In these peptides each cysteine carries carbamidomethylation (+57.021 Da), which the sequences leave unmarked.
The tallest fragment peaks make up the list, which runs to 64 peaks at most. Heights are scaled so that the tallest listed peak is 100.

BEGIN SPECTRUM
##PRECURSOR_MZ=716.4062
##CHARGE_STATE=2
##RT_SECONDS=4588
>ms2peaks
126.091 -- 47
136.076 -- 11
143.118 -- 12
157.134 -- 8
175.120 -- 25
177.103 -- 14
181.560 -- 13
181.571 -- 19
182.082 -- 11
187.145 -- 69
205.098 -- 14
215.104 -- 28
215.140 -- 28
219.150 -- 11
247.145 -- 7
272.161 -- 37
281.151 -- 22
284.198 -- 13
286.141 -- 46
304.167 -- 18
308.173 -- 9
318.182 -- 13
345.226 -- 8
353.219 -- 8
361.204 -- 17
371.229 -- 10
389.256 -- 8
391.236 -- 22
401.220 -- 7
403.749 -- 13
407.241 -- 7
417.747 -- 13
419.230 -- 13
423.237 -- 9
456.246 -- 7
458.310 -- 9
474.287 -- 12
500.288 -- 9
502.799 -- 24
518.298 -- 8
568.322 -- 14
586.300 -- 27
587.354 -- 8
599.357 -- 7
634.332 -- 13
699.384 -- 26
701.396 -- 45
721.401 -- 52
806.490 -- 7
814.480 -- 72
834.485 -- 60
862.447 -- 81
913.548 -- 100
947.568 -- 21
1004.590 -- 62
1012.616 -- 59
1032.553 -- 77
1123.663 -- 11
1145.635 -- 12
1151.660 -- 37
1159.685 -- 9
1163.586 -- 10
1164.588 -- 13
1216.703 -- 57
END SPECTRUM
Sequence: K[Acetyl]HVSGK[Acetyl]ILGFVY (0.90)
Mods: acetylation on K1 and acetylation on K6
Monoisotopic mass: 1430.7922 Da
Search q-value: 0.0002
Observed mass: 1430.798 Da
Residues whose order the peaks leave open: K1-H2, S4-K6
Ions assigned: b9 = 1004.590 | b7 = 834.485 | b6 = 721.401 | imm. K(ac)-17 = 126.091 | b10 = 1151.660 | b9^2 = 502.799 | y2 = 281.151 | b8 = 947.568 | int(GFV) = 304.167 | b6^2 = 361.204 | int(LGF) = 318.182 | int(ILG) = 284.198 | b7^2 = 417.747 | b8^2 = 474.287 | a1 = 143.118 | y1 = 182.082 | a10 = 1123.663 | imm. Y = 136.076 | b2 = 308.173 | a7 = 806.490 | b3 = 407.241

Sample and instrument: Organism: Saccharomyces cerevisiae. Conditions of this sample: material: cells; medium: medium lacking leucine and uracil. Digestion of the proteins employed trypsin. Spectra from Orbitrap Eclipse, fragmentation method HCD.